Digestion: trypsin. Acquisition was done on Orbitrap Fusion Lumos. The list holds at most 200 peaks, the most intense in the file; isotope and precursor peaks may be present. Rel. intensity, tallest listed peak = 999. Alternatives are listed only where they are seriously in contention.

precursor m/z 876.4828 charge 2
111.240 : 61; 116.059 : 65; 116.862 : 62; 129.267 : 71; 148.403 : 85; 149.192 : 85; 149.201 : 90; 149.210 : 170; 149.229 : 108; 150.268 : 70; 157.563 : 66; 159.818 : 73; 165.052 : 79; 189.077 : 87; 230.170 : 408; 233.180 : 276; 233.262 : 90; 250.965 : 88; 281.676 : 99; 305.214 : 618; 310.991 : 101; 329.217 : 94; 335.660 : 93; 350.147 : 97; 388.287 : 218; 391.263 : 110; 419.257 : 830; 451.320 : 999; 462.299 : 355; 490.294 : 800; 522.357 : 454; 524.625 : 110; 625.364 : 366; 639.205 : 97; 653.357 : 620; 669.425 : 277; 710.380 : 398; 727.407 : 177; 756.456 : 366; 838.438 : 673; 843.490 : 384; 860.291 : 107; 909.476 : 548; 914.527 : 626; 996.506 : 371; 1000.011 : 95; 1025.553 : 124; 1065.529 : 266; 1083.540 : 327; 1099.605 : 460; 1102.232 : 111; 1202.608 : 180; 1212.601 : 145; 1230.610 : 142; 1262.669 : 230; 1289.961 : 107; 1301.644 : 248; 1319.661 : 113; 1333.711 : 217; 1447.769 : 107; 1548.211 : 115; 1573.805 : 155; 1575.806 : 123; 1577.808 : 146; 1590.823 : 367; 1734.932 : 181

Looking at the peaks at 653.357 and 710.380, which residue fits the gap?
Here the gap is 57.023, a match for glycine (G) with its residue mass of 57.021.

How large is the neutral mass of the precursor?
The value is 1750.951 Da, the product of (m/z − 1.00728) and 2.

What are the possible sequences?
* (tmtpro)-NAYGQASSFAK(tmtpro) (0.99)

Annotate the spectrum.
whole tag at 305.21, a1 at 391.26, b1 at 419.26, y1 at 451.32, a2 at 462.30, b2 at 490.29, y2 at 522.36, a3 at 625.36, b3 at 653.36, y3 at 669.43, b4 at 710.38, y4 at 756.46, b5 at 838.44, y5 at 843.49, b6 at 909.48, y6 at 914.53, b7 at 996.51, y7-NH3 at 1025.55, b8-H2O at 1065.53, b8 at 1083.54, y8 at 1099.61, a9 at 1202.61, b9-H2O at 1212.60, b9 at 1230.61, y9 at 1262.67, b10 at 1301.64, y10 at 1333.71

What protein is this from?
Myomesin-3 (Myom3, A2ABU4), residues 234 to 244.

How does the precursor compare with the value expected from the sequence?
Taking 876.4822 as the calculated m/z, the error equals +0.6 ppm.

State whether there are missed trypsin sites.
Missed sites: 0.

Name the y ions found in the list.
y1, y2, y3, y4, y5, y6, y8, y9 and y10.